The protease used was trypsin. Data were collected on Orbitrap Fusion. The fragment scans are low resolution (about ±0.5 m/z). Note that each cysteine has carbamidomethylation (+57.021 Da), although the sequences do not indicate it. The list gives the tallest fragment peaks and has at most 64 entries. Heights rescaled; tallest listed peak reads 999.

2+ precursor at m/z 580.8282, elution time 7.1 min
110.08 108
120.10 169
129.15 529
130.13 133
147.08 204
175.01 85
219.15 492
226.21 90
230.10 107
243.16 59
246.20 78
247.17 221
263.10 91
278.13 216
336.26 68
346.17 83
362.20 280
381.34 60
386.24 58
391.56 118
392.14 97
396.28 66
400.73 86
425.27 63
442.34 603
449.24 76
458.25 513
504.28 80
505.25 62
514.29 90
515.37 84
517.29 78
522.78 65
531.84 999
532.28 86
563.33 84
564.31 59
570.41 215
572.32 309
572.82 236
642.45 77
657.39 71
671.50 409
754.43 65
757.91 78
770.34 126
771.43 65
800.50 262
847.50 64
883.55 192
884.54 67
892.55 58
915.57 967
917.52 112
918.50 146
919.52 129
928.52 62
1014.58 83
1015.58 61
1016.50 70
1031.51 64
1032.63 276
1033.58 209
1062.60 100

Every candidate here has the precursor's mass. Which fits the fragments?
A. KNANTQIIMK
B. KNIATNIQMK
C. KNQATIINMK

A, namely KNANTQIIMK. Compare the matched b and y ions: 13 for A, 9 for B and 10 for C.

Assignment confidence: 99%
Fragment annotation: y1-H2O (129.15) | y1 (147.08) | b2-NH3 (226.21) | b2 (243.16) | y2 (278.13) | b8^2 (442.34) | y4 (504.28) | b6 (657.39) | b7 (770.34) | b7+i (771.43) | y7 (847.50) | b8 (883.55) | b8+i (884.54) | y8 (918.50) | b9 (1014.58) | y9 (1032.63) | y9+i (1033.58)